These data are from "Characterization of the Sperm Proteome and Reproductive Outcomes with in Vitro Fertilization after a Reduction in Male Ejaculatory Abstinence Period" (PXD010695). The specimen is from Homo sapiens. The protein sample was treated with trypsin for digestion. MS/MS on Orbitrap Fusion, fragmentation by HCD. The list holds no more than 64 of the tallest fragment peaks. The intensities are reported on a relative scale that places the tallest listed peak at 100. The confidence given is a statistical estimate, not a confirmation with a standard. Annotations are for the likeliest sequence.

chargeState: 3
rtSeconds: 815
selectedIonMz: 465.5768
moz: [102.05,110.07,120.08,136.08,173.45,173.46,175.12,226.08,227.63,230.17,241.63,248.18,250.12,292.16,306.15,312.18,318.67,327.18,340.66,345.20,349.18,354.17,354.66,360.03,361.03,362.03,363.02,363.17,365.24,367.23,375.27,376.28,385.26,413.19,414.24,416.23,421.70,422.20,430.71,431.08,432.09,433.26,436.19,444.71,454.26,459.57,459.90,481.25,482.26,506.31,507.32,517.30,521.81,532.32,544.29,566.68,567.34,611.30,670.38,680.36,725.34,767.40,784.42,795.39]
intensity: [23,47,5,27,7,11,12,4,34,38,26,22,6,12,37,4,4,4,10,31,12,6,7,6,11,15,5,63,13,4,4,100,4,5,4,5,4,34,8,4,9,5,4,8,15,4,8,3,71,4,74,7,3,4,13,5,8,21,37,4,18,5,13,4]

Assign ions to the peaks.
imm. E at 102.05, imm. H at 110.07, imm. Y at 136.08, cleaved tag at 230.17, b2 2+ at 241.63, b3 2+ at 306.15, y3-NH3 2+ at 327.18, b1 at 345.20, b4-H2O 2+ at 354.17, b4-NH3 2+ at 354.66, b4 2+ at 363.17, y1 at 376.28, b5-NH3 2+ at 436.19, b5 2+ at 444.71, a2 at 454.26, p-H2O 3+ at 459.57, p-NH3 3+ at 459.90, b2 at 482.26, y2 at 507.32, b3 at 611.30, y3 at 670.38, b4 at 725.34, y4-NH3 at 767.40, y4 at 784.42

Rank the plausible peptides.
[TMT6plex]-DHENYMK[TMT6plex] (high)

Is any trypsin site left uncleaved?
Missed cleavages: none.

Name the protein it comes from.
Protein-L-isoaspartate O-methyltransferase domain-containing protein 1 (PCMTD1, Q96MG8), residues 172 to 178.

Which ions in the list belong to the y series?
y1, y2, y3 and y4.